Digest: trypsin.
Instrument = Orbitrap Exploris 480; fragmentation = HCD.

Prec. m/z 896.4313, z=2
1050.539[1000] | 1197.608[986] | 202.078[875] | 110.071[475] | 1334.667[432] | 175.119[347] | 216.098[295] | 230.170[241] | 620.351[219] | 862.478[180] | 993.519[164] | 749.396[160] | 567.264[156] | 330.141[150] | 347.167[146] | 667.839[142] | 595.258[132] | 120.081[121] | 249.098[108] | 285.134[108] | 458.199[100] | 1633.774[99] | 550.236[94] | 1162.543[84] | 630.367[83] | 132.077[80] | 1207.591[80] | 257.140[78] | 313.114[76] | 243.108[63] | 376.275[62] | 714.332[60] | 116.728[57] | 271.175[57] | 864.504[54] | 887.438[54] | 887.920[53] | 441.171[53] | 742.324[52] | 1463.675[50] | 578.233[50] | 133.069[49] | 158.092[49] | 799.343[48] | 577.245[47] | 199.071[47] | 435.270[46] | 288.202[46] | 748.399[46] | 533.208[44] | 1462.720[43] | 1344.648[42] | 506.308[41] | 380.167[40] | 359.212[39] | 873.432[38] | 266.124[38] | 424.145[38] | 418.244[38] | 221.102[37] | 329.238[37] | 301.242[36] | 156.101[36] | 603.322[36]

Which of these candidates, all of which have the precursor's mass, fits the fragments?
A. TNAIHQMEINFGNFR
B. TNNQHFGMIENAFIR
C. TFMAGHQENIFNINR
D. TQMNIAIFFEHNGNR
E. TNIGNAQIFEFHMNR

B
Matched b and y ion counts: 2 for A, 19 for B, 2 for C, 1 for D and 3 for E.

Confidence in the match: confident, 99%
Identified fragments:
y(9): 1050.539
y(10): 1197.608
immonium H: 110.071
y(11): 1334.667
y(1): 175.119
b(2): 216.098
y(5): 620.351
y(7): 862.478
y(8): 993.519
y(6): 749.396
a(5): 567.264
b(3): 330.141
y(11)(2+): 667.839
b(5): 595.258
immonium F: 120.081
HF internal: 285.134
b(4): 458.199
HF-28 internal: 257.140
b(3)-17: 313.114
NQ internal: 243.108
a(6): 714.332
y(2)-17: 271.175
precursor-17(2+): 887.920
b(4)-17: 441.171
b(6): 742.324
b(5)-17: 578.233
y(1)-17: 158.092
b(7): 799.343
b(5)-18: 577.245
b(2)-17: 199.071
y(3): 435.270
y(2): 288.202
y(12): 1462.720
y(4): 506.308
NQH internal: 380.167
QH internal: 266.124
y(3)-17: 418.244
y(5)-17: 603.322